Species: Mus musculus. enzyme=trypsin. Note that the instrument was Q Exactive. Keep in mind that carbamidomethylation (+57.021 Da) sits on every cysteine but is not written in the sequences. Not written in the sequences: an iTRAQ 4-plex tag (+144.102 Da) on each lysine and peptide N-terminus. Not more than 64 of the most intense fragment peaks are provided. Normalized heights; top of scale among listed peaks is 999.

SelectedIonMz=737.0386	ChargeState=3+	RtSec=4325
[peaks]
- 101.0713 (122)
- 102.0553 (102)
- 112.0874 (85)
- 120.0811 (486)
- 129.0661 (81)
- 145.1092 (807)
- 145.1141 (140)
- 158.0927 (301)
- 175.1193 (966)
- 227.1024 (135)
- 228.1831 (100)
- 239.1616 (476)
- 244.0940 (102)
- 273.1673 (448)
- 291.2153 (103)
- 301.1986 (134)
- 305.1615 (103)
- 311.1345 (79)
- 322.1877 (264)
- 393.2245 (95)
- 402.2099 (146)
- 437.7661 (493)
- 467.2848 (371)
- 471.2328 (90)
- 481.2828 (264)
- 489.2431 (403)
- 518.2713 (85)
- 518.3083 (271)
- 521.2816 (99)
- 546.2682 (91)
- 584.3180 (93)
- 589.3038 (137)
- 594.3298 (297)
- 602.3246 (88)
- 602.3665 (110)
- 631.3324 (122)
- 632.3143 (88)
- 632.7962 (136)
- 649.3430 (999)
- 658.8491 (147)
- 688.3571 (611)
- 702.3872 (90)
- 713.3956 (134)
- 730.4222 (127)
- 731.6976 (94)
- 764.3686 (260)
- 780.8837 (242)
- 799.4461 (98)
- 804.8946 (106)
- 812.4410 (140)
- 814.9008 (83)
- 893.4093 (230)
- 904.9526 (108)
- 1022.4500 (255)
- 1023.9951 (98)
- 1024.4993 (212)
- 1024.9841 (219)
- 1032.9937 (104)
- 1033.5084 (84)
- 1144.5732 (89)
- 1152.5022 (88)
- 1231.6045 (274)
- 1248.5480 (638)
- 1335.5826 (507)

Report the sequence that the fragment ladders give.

The precursor is at m/z 737.0386, its charge is 3+, and its neutral mass is 2208.094 Da.

y series, reading in from the C-terminus, initial value water plus a proton (19.018):
y1 175.1193: +156.1015 = R
y2 322.1877: +147.0684 = F
y3 393.2245: +71.0368 = A
y4 521.2816: +128.0571 = Q
y5 649.3430: +128.0614 = Q
y6 764.3686: +115.0256 = D
y7 893.4093: +129.0407 = E
y8 1022.4500: +129.0407 = E
y10 1248.5480: +226.0980 = a gap consistent with E + P
y11 1335.5826: +87.0346 = S
The last y ion falls 873.52 short of MH+, which corresponds to a gap, not read here

Start at 1.007 (a proton) and follow the b series from the N-terminus:
b1 273.1673: +272.1600 = Q with the terminal +144.10
b2 402.2099: +129.0426 = E
b3 489.2431: +87.0332 = S
b4 602.3246: +113.0815 = L/I

Between the cleavages of b 602.3246 and y 1335.5826, by the precursor mass: 272.20 = K(+144.10)

These singly charged ions give only part of the sequence: QESLKS[226.0980]EEDQQAFR. Each L may be isoleucine.

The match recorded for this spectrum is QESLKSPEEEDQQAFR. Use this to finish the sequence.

PE accounts for the 226.0980 gap (calc. 226.095).
Its calculated mass is 2208.090 Da, and the precursor gives 2208.094.

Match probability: 0.99
Fragment annotation:
101.0713,Imm-Q
102.0553,Imm-E
112.0874,Imm-R-NH3
120.0811,Imm-F
145.1092,tag ion
158.0927,y1-NH3
175.1193,y1
227.1024,internal PE
244.0940,internal DQ
273.1673,b1
305.1615,y2-NH3
322.1877,y2
393.2245,y3
402.2099,b2
437.7661,b5++
471.2328,b3-H2O
481.2828,b6++
489.2431,b3
521.2816,y4
584.3180,b4-H2O
594.3298,b8++
602.3246,b4
602.3665,internal ESLK
632.3143,y5-NH3
649.3430,y5
658.8491,b9++
764.3686,y6
780.8837,b11++
893.4093,y7
1022.4500,y8
1248.5480,y10
1335.5826,y11